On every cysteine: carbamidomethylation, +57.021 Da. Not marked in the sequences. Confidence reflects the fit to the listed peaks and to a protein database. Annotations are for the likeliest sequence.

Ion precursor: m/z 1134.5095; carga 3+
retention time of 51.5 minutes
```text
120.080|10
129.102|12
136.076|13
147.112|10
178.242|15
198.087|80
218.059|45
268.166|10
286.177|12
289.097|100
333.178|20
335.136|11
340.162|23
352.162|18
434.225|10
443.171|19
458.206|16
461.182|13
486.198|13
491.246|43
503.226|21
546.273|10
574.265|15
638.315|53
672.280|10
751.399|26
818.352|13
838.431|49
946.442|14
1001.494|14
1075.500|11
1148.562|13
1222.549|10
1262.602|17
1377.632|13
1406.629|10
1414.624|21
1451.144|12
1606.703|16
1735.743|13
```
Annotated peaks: imm(F) = 120.080, y1-H2O = 129.102, imm(Y) = 136.076, y1 = 147.112, b2 = 218.059, int AIT-H2O = 268.166, int AIT = 286.177, b3 = 289.097, y3 = 333.178, int GNY = 335.136, int PAGN = 340.162, y4 = 434.225, y5 = 491.246, b5 = 503.226, a6 = 546.273, b6 = 574.265, y6 = 638.315, y7 = 751.399, y8 = 838.431, y9 = 1001.494, y10 = 1148.562, y11 = 1262.602, y12 = 1377.632, y25(2+) = 1414.624, y15 = 1606.703, y16 = 1735.743
Sequence: GCAITAPAGNYWEKFEGGDDNFYSLFGTGEK 99%
Chemical formula: C153H213N37O50S
Share of listed intensity explained: 70%
Measured neutral mass: 3400.507 Da
Stretches of unproven order: G1-C2, I4-T5, P7-F15, G17-D19, G29-E30

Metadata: The sample material stems from Prevotella intermedia ATCC 25611 = DSM 20706. Recorded for this sample: strain: ATCC 25611; medium: brain-heart infusion and tryptic soy broth with hemin, vitamin K and cysteine; time: 24 h growth. Digestion: trypsin. Instrument | Orbitrap Fusion Lumos.